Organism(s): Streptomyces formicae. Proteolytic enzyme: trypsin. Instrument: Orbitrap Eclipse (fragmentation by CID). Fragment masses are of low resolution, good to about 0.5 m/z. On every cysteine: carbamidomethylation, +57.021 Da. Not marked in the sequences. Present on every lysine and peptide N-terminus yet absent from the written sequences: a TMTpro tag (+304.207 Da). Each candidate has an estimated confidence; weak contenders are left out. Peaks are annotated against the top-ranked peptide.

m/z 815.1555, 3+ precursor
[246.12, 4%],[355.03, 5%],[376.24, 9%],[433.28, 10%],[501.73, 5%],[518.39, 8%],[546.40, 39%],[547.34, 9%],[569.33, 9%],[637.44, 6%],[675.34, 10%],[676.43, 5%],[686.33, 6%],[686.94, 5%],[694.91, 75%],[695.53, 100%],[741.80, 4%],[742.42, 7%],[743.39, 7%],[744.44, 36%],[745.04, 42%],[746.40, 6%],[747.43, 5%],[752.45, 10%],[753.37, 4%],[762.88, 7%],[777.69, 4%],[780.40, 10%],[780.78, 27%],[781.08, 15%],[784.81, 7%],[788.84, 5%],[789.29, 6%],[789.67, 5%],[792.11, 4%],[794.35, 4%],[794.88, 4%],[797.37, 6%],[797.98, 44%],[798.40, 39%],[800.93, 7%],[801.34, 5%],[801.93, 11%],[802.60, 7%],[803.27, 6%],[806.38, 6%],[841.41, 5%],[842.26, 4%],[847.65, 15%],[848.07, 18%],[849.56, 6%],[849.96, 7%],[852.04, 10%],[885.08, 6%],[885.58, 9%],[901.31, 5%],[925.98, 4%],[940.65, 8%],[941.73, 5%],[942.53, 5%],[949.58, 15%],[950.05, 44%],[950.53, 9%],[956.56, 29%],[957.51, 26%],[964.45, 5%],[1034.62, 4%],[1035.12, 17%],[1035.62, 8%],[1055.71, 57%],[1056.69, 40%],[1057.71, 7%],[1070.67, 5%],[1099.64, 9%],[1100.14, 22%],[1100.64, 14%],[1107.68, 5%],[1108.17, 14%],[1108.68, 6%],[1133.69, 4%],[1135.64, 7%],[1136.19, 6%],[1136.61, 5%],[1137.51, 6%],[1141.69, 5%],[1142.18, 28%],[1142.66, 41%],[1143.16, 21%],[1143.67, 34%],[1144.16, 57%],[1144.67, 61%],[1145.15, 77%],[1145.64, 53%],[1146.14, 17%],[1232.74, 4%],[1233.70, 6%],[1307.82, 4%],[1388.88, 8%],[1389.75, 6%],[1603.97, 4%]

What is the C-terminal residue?
Arginine, symbol R.

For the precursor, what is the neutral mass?
2442.445 Da, obtained as 3 × (m/z − 1.00728).

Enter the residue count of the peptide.
19 residues long.

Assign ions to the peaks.
246.12 -> y2+; 675.34 -> y7+; 746.40 -> y8+; 956.56 -> y10+; 1388.88 -> y11+; 694.91 -> y11++; 752.45 -> y12++; 801.93 -> y13++; 901.31 -> y15++; 950.05 -> y16++; 1034.62 -> y18++; 376.24 -> b1+; 433.28 -> b2+; 546.40 -> b3+; 742.42 -> b5+; 940.65 -> b7+; 1055.71 -> b8+; 744.44 -> b9++; 849.56 -> b11++; 885.08 -> b12++; 1035.62 -> b16++; 1100.14 -> b17++; 518.39 -> a3+; 547.34 -> b3+ M+1; 676.43 -> y7+ M+1; 941.73 -> b7+ M+1; 1056.69 -> b8+ M+1; 1389.75 -> y11+ M+1

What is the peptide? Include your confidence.
AGLPVVVDKPIAGTAAEAR
Chance of being right: 0.99

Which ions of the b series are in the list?
b1, b2, b3, b5, b7, b8, b9, b11, b12, b16 and b17.

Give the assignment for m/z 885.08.
That peak, m/z 885.08, is b12++: the first 12 residues (AGLPVVVDKPIA), charge 2+.